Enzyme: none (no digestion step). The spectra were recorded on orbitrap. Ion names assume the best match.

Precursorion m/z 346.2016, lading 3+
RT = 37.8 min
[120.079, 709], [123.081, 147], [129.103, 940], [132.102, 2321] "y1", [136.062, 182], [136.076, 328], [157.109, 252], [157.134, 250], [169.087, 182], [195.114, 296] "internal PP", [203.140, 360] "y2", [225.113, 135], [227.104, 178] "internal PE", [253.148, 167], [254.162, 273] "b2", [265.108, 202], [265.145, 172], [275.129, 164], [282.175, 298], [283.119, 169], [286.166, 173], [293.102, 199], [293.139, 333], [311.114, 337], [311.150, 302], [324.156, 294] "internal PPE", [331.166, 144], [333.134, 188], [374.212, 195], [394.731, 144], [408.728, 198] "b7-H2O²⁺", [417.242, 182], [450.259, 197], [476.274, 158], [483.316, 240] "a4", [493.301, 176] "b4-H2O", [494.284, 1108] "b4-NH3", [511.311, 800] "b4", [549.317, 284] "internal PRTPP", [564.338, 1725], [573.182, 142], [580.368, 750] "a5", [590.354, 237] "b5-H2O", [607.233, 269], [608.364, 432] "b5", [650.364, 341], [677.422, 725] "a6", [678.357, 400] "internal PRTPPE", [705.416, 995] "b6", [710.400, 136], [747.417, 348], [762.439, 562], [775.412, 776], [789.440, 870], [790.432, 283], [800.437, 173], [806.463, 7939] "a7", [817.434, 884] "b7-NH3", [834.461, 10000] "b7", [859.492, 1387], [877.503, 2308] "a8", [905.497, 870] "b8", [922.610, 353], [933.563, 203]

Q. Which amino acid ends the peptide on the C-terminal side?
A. Leucine or isoleucine (L/I)

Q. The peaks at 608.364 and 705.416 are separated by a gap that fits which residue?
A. They sit 97.052 apart, and that matches proline (P) (residue mass 97.053).

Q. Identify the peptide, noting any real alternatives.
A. RPRTPPEAI, very high, 99%

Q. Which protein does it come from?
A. Glycogen synthase kinase-3 beta (GSK3B, P49841), residues 306 to 314.

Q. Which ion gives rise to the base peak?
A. m/z 834.461 = b7; the first 7 residues (RPRTPPE), charge 1+.